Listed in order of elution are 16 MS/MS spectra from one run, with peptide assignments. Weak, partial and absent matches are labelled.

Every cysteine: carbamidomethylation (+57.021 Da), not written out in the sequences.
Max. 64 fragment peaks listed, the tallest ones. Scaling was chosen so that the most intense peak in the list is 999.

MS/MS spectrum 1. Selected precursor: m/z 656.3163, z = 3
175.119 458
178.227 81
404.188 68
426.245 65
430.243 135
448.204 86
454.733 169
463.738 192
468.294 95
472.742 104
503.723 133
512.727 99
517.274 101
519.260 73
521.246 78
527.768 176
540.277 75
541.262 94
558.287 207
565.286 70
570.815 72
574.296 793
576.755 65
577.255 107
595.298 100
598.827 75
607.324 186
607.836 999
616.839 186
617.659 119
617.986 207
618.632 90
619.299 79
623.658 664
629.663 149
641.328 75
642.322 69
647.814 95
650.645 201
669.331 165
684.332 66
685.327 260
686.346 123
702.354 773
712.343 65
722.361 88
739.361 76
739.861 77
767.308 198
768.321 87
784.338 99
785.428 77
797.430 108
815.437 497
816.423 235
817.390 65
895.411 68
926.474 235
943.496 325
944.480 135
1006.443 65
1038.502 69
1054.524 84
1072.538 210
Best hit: LSRS[Phospho]NEKEQLQGLNDR
Estimated probability: 65%
Other possibilities: LS[Phospho]RSNEKEQLQGLNDR (confidence 30%)
Organism: Mus musculus
Precursor neutral mass: 1965.927 Da
Annotation under the best match: 175.119 (y1), 404.188 (y3), 426.245 (b4-H3PO4), 448.204 (b7(2+)), 463.738 (b8-H3PO4(2+)), 503.723 (b8-H2O(2+)), 512.727 (b8(2+)), 517.274 (y4), 527.768 (b9-H3PO4(2+)), 574.296 (y5), 576.755 (b9(2+)), 623.658 (precursor-H3PO4(3+)), 650.645 (precursor-NH3(3+)), 669.331 (b6-H3PO4), 684.332 (y6-H2O), 685.327 (y6-NH3), 702.354 (y6), 722.361 (y12(2+)), 767.308 (b6), 797.430 (b7-H3PO4), 815.437 (y7), 895.411 (b7), 926.474 (b8-H3PO4), 943.496 (y8), 1006.443 (b8-H2O), 1054.524 (b9-H3PO4), 1072.538 (y9)

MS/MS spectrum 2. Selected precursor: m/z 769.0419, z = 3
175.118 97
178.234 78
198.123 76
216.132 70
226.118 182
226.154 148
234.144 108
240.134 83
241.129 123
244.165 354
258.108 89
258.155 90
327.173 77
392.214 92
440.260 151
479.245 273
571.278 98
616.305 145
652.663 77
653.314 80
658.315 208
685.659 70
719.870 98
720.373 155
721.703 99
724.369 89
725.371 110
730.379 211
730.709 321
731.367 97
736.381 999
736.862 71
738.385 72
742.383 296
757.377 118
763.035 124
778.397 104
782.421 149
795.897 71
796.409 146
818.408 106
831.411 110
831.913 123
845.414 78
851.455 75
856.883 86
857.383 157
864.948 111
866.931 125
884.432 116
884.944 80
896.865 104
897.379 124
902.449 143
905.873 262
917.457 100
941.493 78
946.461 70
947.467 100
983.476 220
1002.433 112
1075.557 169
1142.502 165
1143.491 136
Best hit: TRS[Phospho]LPDRTPFHTSLHSGTSK
Estimated probability: 85%
Formula: C95H154N31O34P
Mass error: +1.2 ppm
Share of listed intensity explained: 32%
Organism: Mus musculus
Precursor neutral mass: 2304.104 Da
Annotation: 216.132 (y2-H2O), 234.144 (y2), 241.129 (b2-NH3), 258.155 (b2), 327.173 (b3-H3PO4), 392.214 (y4), 440.260 (b4-H3PO4), 479.245 (y5), 616.305 (y6), 736.381 (precursor-H3PO4(3+)), 763.035 (precursor-H2O(3+)), 778.397 (y14(2+)), 796.409 (b14-H3PO4(2+)), 845.414 (b14(2+)), 864.948 (b15-H3PO4(2+)), 884.432 (y16(2+)), 917.457 (y9)

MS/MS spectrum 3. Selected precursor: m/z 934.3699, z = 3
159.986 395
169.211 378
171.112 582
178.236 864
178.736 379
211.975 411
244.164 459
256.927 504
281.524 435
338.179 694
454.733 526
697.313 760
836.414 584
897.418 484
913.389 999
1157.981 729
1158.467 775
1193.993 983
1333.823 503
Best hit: GLM[Oxidation]AGGRPEGQYS[Phospho]EDEDTDTEEYR
Estimated probability: 50%
Other possibilities: GLM[Oxidation]AGGRPEGQY[Phospho]SEDEDTDTEEYR (confidence 5%)
Precursor neutral mass: 2800.088 Da
Annotation under the best match: 171.112 (b2), 338.179 (y2), 697.313 (y5), 913.389 (y7), 1157.981 (y20-H3PO4(2+))

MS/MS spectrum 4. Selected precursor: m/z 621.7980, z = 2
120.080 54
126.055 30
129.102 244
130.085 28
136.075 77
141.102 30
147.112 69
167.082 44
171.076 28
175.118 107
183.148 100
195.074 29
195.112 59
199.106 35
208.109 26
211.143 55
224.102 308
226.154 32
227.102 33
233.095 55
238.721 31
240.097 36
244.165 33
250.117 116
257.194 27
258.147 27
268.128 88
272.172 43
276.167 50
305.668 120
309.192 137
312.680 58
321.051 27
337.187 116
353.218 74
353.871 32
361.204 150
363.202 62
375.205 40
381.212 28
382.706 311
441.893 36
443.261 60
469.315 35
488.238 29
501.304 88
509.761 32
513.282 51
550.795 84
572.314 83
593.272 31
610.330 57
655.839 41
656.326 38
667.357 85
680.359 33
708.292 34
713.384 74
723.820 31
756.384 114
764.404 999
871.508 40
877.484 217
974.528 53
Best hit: ST[Phospho]PLPGPPGSPR
Estimated probability: 65%
Other possibilities: S[Phospho]TPLPGPPGSPR (confidence 30%)
Organism: Mus musculus
Precursor neutral mass: 1241.581 Da
Annotation under the best match: 171.076 (b2-H3PO4), 175.118 (y1), 183.148 (internal PL-CO), 195.112 (internal PP), 211.143 (internal PL), 268.128 (b3-H3PO4), 272.172 (y2), 305.668 (y6(2+)), 381.212 (b4-H3PO4), 382.706 (y8(2+)), 513.282 (y5), 610.330 (y6), 667.357 (y7), 764.404 (y8), 877.484 (y9), 974.528 (y10)

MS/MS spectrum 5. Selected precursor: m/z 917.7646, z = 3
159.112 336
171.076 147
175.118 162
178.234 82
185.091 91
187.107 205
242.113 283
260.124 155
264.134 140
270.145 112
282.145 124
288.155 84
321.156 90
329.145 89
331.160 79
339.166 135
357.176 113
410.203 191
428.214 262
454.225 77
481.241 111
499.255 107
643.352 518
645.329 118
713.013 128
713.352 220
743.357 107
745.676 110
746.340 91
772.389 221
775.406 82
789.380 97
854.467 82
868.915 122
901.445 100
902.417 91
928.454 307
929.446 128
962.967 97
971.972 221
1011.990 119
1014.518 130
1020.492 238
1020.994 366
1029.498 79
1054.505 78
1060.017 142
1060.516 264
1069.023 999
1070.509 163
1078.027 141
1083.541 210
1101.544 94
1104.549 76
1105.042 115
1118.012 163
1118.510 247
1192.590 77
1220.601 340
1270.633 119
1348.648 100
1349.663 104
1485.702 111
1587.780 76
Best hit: SVTSAAPPSPATTHQHS[Phospho]LEEPSNGIR
Estimated probability: 99%
Formula: C112H180N35O44P
Mass error: +2.1 ppm
Share of listed intensity explained: 63%
Organism: Mus musculus
Precursor neutral mass: 2750.272 Da
Annotation: 159.112 (a2), 175.118 (y1), 185.091 (internal PS), 187.107 (b2), 242.113 (internal TSA-H2O), 260.124 (internal TSA), 264.134 (internal PPS-H2O), 270.145 (b3-H2O), 282.145 (internal PPS), 288.155 (b3), 331.160 (internal TSAA), 357.176 (b4-H2O), 428.214 (b5-H2O), 499.255 (b6-H2O), 643.352 (y6), 743.357 (y13-H3PO4(2+)), 772.389 (y7), 928.454 (y17-H3PO4(2+)), 971.972 (y18-H3PO4(2+)), 1014.518 (y9), 1020.492 (y19-H3PO4(2+)), 1020.994 (y19-H3PO4(2+)+i), 1054.505 (b21-H3PO4(2+)), 1069.023 (y20-H3PO4(2+)), 1083.541 (y10-H3PO4), 1104.549 (y21-H3PO4(2+)), 1105.042 (y21-H3PO4(2+)+i), 1118.012 (y20(2+)), 1118.510 (y20(2+)+i), 1220.601 (y11-H3PO4), 1348.648 (y12-H3PO4)

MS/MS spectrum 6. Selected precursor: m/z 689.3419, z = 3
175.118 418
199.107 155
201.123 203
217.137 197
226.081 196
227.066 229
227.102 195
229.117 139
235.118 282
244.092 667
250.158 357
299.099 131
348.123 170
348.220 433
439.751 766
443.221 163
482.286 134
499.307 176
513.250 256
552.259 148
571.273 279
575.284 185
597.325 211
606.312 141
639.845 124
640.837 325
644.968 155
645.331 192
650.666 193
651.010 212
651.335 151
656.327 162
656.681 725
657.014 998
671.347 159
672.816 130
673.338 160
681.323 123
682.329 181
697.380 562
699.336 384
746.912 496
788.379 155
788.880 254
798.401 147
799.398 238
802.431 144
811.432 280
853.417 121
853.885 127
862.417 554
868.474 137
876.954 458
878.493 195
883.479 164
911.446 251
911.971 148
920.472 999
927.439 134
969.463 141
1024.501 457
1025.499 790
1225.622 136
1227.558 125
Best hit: KSMEVLSVTDGGS[Phospho]PVPARR
Estimated probability: 99%
Formula: C83H145N26O31PS
Mass error: +0.5 ppm
Share of listed intensity explained: 52%
Organism: Mus musculus
Precursor neutral mass: 2065.004 Da
Annotation: 175.118 (y1), 199.107 (b2-NH3), 201.123 (internal LS), 229.117 (internal EV), 250.158 (y4(2+)), 348.123 (internal SME), 348.220 (y6(2+)), 439.751 (y9-H3PO4(2+)), 482.286 (y4-NH3), 499.307 (y4), 575.284 (b5), 597.325 (y12-H3PO4(2+)), 640.837 (y13-H3PO4(2+)), 656.681 (precursor-H3PO4(3+)), 657.014 (precursor-H3PO4(3+)+i), 671.347 (b6-NH3), 697.380 (y14-H3PO4(2+)), 746.912 (y15-H3PO4(2+)), 811.432 (y16-H3PO4(2+)), 862.417 (y7), 876.954 (y17-H3PO4(2+)), 878.493 (y9-H3PO4), 920.472 (y18-H3PO4(2+)), 969.463 (y18(2+))

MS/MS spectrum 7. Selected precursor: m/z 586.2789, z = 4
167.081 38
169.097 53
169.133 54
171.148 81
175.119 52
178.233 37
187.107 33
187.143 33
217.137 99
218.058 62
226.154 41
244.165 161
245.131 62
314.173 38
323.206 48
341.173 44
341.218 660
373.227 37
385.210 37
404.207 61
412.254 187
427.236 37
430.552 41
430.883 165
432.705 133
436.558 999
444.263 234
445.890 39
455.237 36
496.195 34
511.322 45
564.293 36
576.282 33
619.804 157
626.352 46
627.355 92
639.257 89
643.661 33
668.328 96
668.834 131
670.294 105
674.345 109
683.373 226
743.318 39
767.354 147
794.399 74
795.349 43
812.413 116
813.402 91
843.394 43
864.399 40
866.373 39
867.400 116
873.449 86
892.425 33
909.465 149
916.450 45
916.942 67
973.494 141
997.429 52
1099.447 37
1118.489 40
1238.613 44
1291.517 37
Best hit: KIMAPPERDMS[Phospho]PPEGDVAPPK
Estimated probability: 99%
Formula: C98H161N26O34PS2
Mass error: +0.7 ppm
Share of listed intensity explained: 46%
Organism: Mus musculus
Precursor neutral mass: 2341.086 Da
Annotation: 169.097 (internal AP), 217.137 (internal IM-CO), 226.154 (y2-H2O), 244.165 (y2), 245.131 (internal IM), 323.206 (y3-H2O), 341.218 (y3), 373.227 (b3), 412.254 (y4), 427.236 (b4-NH3), 444.263 (b4), 455.237 (y9(2+)), 511.322 (y5), 576.282 (b10-H2O(2+)), 619.804 (b11-H3PO4(2+)), 626.352 (y6), 668.328 (b12-H3PO4(2+)), 668.834 (b12-H3PO4(2+)+i), 683.373 (y7), 794.399 (y8-H2O), 812.413 (y8), 867.400 (b16-H3PO4(2+)), 909.465 (y9), 916.942 (b17-H3PO4(2+))

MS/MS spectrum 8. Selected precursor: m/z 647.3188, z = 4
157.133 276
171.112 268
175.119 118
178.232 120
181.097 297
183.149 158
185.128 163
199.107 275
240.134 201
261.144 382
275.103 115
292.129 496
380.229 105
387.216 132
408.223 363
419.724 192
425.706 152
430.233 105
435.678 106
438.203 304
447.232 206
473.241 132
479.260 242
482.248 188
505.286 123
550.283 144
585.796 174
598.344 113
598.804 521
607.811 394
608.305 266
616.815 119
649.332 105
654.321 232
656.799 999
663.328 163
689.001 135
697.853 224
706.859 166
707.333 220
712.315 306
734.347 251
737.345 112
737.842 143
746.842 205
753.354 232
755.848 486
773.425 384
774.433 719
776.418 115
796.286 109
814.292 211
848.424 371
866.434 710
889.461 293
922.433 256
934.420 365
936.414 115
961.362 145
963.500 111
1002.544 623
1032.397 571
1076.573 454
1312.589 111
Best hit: ALEQSHSLPLPTPSSTS[Phospho]PTKGNTR
Estimated probability: 40%
Other possibilities: ALEQSHSLPLPTPSS[Phospho]TSPTKGNTR (confidence 25%); ALEQSHSLPLPTPS[Phospho]STSPTKGNTR (confidence 15%); ALEQSHSLPLPTPSST[Phospho]SPTKGNTR (confidence 10%)
Organism: Mus musculus
Precursor neutral mass: 2585.246 Da
Annotation under the best match: 157.133 (a2), 175.119 (y1), 185.128 (b2), 387.216 (y7(2+)), 438.203 (y12(3+)), 447.232 (y4), 473.241 (b9-H2O(2+)), 482.248 (b9(2+)), 607.811 (y12-H3PO4(2+)), 656.799 (y12(2+)), 706.859 (y14-H3PO4(2+)), 746.842 (y14-H2O(2+)), 753.354 (b7), 755.848 (y14(2+)), 773.425 (y7), 848.424 (b8-H2O), 866.434 (b8), 963.500 (b9), 1076.573 (b10), 1312.589 (y12)

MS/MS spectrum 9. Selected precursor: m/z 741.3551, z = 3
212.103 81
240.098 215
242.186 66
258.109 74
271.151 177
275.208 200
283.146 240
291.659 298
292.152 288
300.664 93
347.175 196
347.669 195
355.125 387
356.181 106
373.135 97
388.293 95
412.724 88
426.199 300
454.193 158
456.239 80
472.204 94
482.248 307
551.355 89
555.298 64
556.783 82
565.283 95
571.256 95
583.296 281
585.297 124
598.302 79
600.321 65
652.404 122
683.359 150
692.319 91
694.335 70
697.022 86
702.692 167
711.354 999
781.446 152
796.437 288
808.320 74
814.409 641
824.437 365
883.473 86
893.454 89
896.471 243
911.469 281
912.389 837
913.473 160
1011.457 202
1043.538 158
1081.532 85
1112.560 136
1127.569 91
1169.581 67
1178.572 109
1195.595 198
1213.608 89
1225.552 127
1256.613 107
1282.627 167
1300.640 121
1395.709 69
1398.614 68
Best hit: RNPNTQLSTS[Phospho]FDETYIKK
Estimated probability: 95%
Formula: C93H149N26O35P
Mass error: +0.8 ppm
Share of listed intensity explained: 51%
Organism: Mus musculus
Precursor neutral mass: 2221.043 Da
Annotation: 212.103 (internal NP), 242.186 (internal IK), 271.151 (b2), 275.208 (y2), 283.146 (b5-H2O(2+)), 292.152 (b5(2+)), 347.175 (b6-H2O(2+)), 347.669 (b6-NH3(2+)), 356.181 (b6(2+)), 388.293 (y3), 412.724 (b7(2+)), 456.239 (b8(2+)), 482.248 (b4), 551.355 (y4), 555.298 (a5), 556.783 (y9-H3PO4(2+)), 565.283 (b5-H2O), 583.296 (b5), 652.404 (y5), 683.359 (a6), 711.354 (b6), 781.446 (y6), 824.437 (b7), 883.473 (a8), 893.454 (b8-H2O), 896.471 (y7), 911.469 (b8), 1043.538 (y8), 1081.532 (b10-H3PO4), 1112.560 (y9-H3PO4), 1213.608 (y10-H3PO4), 1300.640 (y11-H3PO4), 1398.614 (y11)

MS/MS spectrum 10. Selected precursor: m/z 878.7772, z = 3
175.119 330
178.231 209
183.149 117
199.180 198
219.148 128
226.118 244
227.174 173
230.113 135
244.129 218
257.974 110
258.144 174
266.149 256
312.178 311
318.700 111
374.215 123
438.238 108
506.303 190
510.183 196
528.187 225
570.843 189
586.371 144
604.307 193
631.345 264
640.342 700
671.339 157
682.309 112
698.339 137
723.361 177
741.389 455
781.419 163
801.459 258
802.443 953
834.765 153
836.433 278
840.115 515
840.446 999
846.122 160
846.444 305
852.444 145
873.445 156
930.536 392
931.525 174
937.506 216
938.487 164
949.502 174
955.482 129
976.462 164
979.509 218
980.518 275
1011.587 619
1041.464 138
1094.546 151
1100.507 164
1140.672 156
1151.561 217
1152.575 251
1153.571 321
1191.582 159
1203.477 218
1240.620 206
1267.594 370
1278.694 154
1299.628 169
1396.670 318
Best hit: RISPADTPVSESSS[Phospho]PLKSEVLAQR
Estimated probability: 70%
Other possibilities: RISPADTPVSESS[Phospho]SPLKSEVLAQR (confidence 15%)
Organism: Mus musculus
Precursor neutral mass: 2633.310 Da
Annotation under the best match: 175.119 (y1), 374.215 (y3), 570.843 (y10(2+)), 586.371 (y5), 640.342 (b6), 741.389 (b7), 802.443 (y7), 846.122 (precursor-H3PO4(3+)), 930.536 (y8), 937.506 (b9), 1140.672 (y10), 1153.571 (b11), 1240.620 (b12), 1396.670 (b14-H3PO4)

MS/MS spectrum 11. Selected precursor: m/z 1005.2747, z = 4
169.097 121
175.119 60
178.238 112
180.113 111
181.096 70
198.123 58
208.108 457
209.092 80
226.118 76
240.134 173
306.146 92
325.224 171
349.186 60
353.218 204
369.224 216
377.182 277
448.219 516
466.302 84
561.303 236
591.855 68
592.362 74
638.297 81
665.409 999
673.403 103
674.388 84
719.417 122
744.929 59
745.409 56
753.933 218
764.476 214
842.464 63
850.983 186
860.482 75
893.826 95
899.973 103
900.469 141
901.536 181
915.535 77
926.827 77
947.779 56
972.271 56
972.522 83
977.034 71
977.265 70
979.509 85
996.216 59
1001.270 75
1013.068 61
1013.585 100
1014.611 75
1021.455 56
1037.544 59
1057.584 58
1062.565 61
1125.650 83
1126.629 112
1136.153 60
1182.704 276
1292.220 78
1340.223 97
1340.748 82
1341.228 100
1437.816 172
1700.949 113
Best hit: QPPAALIKPASS[Phospho]PPSQSASPVKPPS[Phospho]PGTPALHVPAKPPR
Estimated probability: 55%
Other possibilities: QPPAALIKPASSPPSQSAS[Phospho]PVKPPS[Phospho]PGTPALHVPAKPPR (confidence 20%); QPPAALIKPAS[Phospho]SPPSQSASPVKPPS[Phospho]PGTPALHVPAKPPR (confidence 5%)
Precursor neutral mass: 4017.070 Da
Annotation under the best match: 169.097 (internal PA), 175.119 (y1), 198.123 (a2), 208.108 (b2-H2O), 209.092 (b2-NH3), 226.118 (b2), 240.134 (internal PAA), 306.146 (b3-NH3), 325.224 (internal PVK), 353.218 (internal PAAL), 369.224 (y3), 377.182 (b4-NH3), 448.219 (b5-NH3), 466.302 (internal PAALI), 561.303 (b6-NH3), 591.855 (y11(2+)), 592.362 (y11(2+)+i), 665.409 (y6), 673.403 (b7-H2O), 674.388 (b7-NH3), 719.417 (y14(2+)), 753.933 (y15-H3PO4(2+)), 764.476 (y7), 850.983 (y17-H3PO4(2+)), 899.973 (y17(2+)), 900.469 (y17(2+)+i), 901.536 (y8), 1014.611 (y9), 1182.704 (y11), 1340.223 (y27-H3PO4(2+)), 1437.816 (y14), 1700.949 (y17-H3PO4)

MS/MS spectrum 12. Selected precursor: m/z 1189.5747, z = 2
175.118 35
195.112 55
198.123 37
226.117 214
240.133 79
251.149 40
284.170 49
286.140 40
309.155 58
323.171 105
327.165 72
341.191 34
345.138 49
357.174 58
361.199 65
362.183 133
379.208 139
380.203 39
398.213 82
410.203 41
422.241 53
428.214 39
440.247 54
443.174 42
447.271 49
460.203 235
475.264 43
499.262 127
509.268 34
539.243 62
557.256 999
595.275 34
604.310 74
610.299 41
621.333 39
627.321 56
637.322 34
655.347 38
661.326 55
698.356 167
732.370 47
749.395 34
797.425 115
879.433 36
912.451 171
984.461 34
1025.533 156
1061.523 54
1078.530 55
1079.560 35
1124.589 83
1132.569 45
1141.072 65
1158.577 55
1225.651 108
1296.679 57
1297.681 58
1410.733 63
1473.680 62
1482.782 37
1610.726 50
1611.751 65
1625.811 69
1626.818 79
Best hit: S[Phospho]LGSLSQGSANATVLDVAQTGGHK
Estimated probability: 60%
Other possibilities: SLGS[Phospho]LSQGSANATVLDVAQTGGHK (confidence 25%); SLGSLS[Phospho]QGSANATVLDVAQTGGHK (confidence 10%)
Organism: Mus musculus
Precursor neutral mass: 2377.135 Da
Annotation under the best match: 240.133 (b3-H3PO4), 284.170 (y2), 286.140 (internal DVA), 327.165 (b4-H3PO4), 341.191 (y3), 380.203 (y4-H2O), 398.213 (y4), 440.247 (b5-H3PO4), 499.262 (y5), 610.299 (y6-NH3), 627.321 (y6), 655.347 (b7-H3PO4), 698.356 (y7), 797.425 (y8), 912.451 (y9), 984.461 (b11-H3PO4), 1025.533 (y10), 1124.589 (y11), 1225.651 (y12), 1296.679 (y13), 1297.681 (y13+i), 1410.733 (y14), 1625.811 (y17), 1626.818 (y17+i)

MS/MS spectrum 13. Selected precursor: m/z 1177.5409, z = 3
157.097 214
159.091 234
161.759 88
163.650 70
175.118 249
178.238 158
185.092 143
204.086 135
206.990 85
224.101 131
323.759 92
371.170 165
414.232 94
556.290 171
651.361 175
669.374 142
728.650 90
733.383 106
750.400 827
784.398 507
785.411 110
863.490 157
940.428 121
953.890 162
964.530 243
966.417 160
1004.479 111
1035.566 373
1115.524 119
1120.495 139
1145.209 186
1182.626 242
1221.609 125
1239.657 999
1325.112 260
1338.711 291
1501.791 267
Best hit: SPWGKLDPYDS[Phospho]SEDDKEYVGFATLPNQVHR
Estimated probability: 45%
Other possibilities: SPWGKLDPYDSS[Phospho]EDDKEYVGFATLPNQVHR (confidence 40%)
Organism: Mus musculus
Precursor neutral mass: 3529.601 Da
Annotation under the best match: 157.097 (a2), 159.091 (imm(W)), 175.118 (y1), 185.092 (b2), 371.170 (b3), 414.232 (internal GKLD), 556.290 (b5), 651.361 (b6-H2O), 669.374 (b6), 750.400 (y6), 784.398 (b7), 863.490 (y7), 964.530 (y8), 966.417 (b17-H3PO4(2+)), 1035.566 (y9), 1182.626 (y10), 1239.657 (y11), 1325.112 (y23-H3PO4(2+)), 1338.711 (y12), 1501.791 (y13)

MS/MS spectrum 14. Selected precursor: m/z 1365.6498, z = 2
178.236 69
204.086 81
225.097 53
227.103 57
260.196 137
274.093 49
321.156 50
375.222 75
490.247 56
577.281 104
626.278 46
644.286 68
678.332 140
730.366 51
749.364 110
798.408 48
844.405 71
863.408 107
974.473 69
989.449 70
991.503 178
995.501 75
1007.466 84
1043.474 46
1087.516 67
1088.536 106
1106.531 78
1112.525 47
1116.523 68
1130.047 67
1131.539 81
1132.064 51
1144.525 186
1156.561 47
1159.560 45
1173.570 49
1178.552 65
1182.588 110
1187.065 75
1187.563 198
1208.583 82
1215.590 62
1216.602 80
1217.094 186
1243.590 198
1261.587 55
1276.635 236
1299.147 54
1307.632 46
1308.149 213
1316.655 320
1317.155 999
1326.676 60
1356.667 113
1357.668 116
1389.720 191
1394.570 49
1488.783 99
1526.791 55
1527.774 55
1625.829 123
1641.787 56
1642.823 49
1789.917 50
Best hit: SLS[Phospho]TSGESLYHVLGLDKNATSDDIK
Estimated probability: 30%
Other possibilities: SLSTS[Phospho]GESLYHVLGLDKNATSDDIK (confidence 20%); SLSTSGES[Phospho]LYHVLGLDKNATSDDIK (confidence 20%); SLST[Phospho]SGESLYHVLGLDKNATSDDIK (confidence 15%)
Organism: Mus musculus
Precursor neutral mass: 2729.285 Da
Annotation under the best match: 260.196 (y2), 375.222 (y3), 490.247 (y4), 577.281 (y5), 644.286 (b7-H3PO4), 678.332 (y6), 749.364 (y7), 844.405 (b9-H3PO4), 863.408 (y8), 974.473 (y9-NH3), 991.503 (y9), 1007.466 (b10-H3PO4), 1106.531 (y10), 1144.525 (b11-H3PO4), 1173.570 (y22-NH3(2+)), 1187.065 (b23-H3PO4(2+)), 1187.563 (b23-H3PO4(2+)+i), 1216.602 (y23-H3PO4(2+)), 1217.094 (y23-H3PO4(2+)+i), 1243.590 (b12-H3PO4), 1276.635 (y12), 1316.655 (precursor-H3PO4(2+)), 1389.720 (y13), 1488.783 (y14), 1526.791 (b15-H3PO4), 1625.829 (y15)

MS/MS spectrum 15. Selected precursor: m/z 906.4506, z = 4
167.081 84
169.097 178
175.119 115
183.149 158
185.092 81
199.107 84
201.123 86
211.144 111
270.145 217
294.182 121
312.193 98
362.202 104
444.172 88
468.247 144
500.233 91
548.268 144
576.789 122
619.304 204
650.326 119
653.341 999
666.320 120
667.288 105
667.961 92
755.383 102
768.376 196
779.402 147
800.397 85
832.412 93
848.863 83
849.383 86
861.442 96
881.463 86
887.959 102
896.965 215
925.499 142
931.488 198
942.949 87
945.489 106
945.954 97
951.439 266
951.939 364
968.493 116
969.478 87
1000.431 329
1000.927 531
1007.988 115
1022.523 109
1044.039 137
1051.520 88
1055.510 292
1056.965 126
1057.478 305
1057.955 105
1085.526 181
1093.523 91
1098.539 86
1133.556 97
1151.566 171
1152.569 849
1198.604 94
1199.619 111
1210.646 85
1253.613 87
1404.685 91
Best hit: ESQLAHIKDEPPPLS[Phospho]PAPLTPATPSSLDPFFSR
Estimated probability: 90%
Formula: C161H249N40O53P
Mass error: -0.6 ppm
Share of listed intensity explained: 52%
Organism: Mus musculus
Precursor neutral mass: 3621.773 Da
Annotation: 167.081 (internal PS-H2O), 169.097 (internal PA), 175.119 (y1), 183.149 (internal PL-CO), 185.092 (internal PS), 199.107 (internal TP), 201.123 (internal SL), 211.144 (internal PL), 270.145 (internal TPA), 294.182 (internal PLT-H2O), 312.193 (internal PLT), 500.233 (internal PSSLD), 576.789 (y10(2+)), 653.341 (y5), 666.320 (b6), 768.376 (y6), 779.402 (b7), 861.442 (b16-H3PO4(2+)), 881.463 (y7), 896.965 (b17-H3PO4(2+)), 945.489 (b18-H3PO4(2+)), 945.954 (b17(2+)), 968.493 (y8), 1022.523 (b9), 1055.510 (y9), 1133.556 (b10-H2O), 1151.566 (b10), 1152.569 (y10), 1253.613 (y11), 1404.685 (y13-NH3)
Likely interfering peptide: ADQELMTYSHDNIICGITSVSFSK, charge 3, m/z 906.09; its peaks: 444.172 (b4), 468.247 (y4), 925.499 (y9), 1085.526 (y10)

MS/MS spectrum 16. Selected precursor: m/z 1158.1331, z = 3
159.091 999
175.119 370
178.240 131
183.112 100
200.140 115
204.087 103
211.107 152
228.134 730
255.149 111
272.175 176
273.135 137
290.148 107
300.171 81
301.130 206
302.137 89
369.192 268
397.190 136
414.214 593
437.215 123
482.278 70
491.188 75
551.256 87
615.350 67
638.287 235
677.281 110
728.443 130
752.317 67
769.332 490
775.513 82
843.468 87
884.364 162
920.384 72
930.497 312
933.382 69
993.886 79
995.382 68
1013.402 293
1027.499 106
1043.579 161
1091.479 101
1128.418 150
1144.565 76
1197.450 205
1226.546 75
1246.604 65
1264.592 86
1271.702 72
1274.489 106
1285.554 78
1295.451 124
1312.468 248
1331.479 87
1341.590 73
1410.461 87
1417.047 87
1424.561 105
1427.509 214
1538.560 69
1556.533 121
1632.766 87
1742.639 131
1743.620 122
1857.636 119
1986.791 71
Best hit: LNWLSVDFNNWKDWEDDS[Phospho]DEDMSNFDR
Estimated probability: 99%
Formula: C148H203N38O56PS
Mass error: +3.2 ppm
Share of listed intensity explained: 68%
Organism: Mus musculus
Precursor neutral mass: 3471.377 Da
Annotation: 159.091 (imm(W)), 175.119 (y1), 200.140 (a2), 211.107 (b2-NH3), 228.134 (b2), 272.175 (internal WL-CO), 273.135 (internal NW-CO), 290.148 (y2), 300.171 (internal WL), 301.130 (internal NW), 302.137 (internal SVD), 397.190 (b3-NH3), 414.214 (b3), 437.215 (y3), 491.188 (internal DFNN), 551.256 (y4), 638.287 (y5), 752.317 (y6-NH3), 769.332 (y6), 884.364 (y7), 995.382 (y8-H2O), 1013.402 (y8), 1128.418 (y9), 1197.450 (y10-H3PO4), 1312.468 (y11-H3PO4), 1410.461 (y11), 1424.561 (y23-H3PO4(2+)), 1427.509 (y12-H3PO4), 1556.533 (y13-H3PO4), 1632.766 (b13), 1742.639 (y14-H3PO4), 1857.636 (y15-H3PO4)

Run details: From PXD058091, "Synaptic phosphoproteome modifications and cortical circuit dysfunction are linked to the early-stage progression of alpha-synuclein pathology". The biological source of the sample is Mus musculus. Conditions of this sample: strain: C57; material: sensorimotor cortex homogenate; treatment: alpha-synuclein preformed fibrils; time: 3 months post-injection; extract: phosphopeptide enrichment (PolyMAC). Proteins were cut into peptides with trypsin. Spectra from Orbitrap Fusion Lumos, fragmentation method HCD.